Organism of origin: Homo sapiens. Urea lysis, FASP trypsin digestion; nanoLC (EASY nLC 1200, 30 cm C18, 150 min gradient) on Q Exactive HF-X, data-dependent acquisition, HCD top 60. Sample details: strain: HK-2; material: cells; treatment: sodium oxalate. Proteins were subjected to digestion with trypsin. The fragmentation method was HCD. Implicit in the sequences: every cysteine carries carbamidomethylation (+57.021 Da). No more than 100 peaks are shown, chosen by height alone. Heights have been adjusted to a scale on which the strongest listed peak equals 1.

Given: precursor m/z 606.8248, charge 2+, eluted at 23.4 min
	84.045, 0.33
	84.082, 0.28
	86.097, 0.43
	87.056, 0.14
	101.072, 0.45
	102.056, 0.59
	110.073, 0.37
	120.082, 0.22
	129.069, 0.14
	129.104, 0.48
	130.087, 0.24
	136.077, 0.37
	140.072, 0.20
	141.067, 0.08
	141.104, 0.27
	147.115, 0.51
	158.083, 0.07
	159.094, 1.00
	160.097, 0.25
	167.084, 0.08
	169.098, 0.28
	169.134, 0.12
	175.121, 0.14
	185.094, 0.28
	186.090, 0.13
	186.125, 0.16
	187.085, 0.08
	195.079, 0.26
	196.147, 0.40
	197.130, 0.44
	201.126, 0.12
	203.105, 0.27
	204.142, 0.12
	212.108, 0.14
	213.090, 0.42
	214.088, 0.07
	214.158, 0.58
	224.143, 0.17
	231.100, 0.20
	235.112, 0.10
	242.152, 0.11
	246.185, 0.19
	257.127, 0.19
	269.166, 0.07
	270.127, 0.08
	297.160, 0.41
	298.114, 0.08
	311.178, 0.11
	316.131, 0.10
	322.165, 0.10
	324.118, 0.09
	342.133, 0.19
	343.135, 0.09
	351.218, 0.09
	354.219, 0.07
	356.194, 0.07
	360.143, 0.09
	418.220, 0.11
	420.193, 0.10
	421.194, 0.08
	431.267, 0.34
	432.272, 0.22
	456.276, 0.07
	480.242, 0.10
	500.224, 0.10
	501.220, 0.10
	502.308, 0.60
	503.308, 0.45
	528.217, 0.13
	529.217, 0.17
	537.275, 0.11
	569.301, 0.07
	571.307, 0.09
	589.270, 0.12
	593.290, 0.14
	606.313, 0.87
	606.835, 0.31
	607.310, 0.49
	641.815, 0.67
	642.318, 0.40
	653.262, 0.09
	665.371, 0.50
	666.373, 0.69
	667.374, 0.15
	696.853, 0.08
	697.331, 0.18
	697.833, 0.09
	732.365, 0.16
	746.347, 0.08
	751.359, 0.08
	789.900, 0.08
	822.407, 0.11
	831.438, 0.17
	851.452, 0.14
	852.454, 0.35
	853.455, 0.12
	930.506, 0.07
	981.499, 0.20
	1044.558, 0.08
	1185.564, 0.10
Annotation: 84.082 imm. K-NH3 | 87.056 imm. N | 129.104 y1-H2O+ | 130.087 y1-NH3+ | 136.077 imm. Y | 141.104 a2+ | 147.115 y1+ | 169.098 b2+ | 186.125 y2-H2O+ | 569.301 y5+ | 571.307 y10++ | 732.365 y6+ | 831.438 y7+ | 930.506 y8+ | 1044.558 y9+
Call: APNVVYTYTGK
Conf.: 90%
Modified residues: none; Molecular formula: C56H85N13O17; Mass error: +13.5 ppm; Matched intensity: 15%; Bonds covered: 7 of 10; Observed mass: 1211.635 Da; Order not fixed by the main ion series: T7-G10